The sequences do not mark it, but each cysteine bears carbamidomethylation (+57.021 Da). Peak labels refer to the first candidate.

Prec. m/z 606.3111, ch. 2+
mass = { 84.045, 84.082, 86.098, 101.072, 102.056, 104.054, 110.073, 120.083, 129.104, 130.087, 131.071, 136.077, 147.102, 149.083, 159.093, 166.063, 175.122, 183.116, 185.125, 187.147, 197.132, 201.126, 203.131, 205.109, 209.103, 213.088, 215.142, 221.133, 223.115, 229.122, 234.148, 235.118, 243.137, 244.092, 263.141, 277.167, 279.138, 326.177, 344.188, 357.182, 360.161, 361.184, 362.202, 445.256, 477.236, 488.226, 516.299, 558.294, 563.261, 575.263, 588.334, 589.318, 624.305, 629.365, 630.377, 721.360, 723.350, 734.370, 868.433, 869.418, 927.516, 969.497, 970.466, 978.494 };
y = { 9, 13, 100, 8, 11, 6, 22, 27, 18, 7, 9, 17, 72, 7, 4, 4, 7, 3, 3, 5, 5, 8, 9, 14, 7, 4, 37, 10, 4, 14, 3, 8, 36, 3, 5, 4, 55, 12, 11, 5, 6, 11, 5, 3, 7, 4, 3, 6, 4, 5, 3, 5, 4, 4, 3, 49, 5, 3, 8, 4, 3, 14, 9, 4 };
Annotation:
ion	m/z
y(2) +SK	234.148
y(4) +DQ	477.236
y(5) +F	624.305
y(6) +P	721.360
y(6)++	361.184
y(7) +F	868.433
b(2) +LE	243.137
b(3) +T	344.188
y(1)-H2O	129.104
y(1)-NH3	130.087
b(3)-H2O	326.177
a(2)	215.142
int(PFD)	360.161
imm. E-H2O	84.045
imm. K-NH3	84.082
imm. L/I	86.098
imm. Q	101.072
imm. E	102.056
imm. F	120.083
Candidate: LETFPFDQSK
Match probability: 0.99
PTMs: none
Formula: C56H82N12O18
Monoisotopic mass: 1210.5870 Da
Matched intensity: 48%
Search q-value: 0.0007
Protein's organism: Homo sapiens
Cleavage: one end was not made by the enzyme

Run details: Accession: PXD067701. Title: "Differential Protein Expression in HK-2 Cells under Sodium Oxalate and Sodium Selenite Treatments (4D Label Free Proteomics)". Origin (species): Homo sapiens. The proteins were cleaved with trypsin. Mass spectrometer Q Exactive, fragmentation HCD.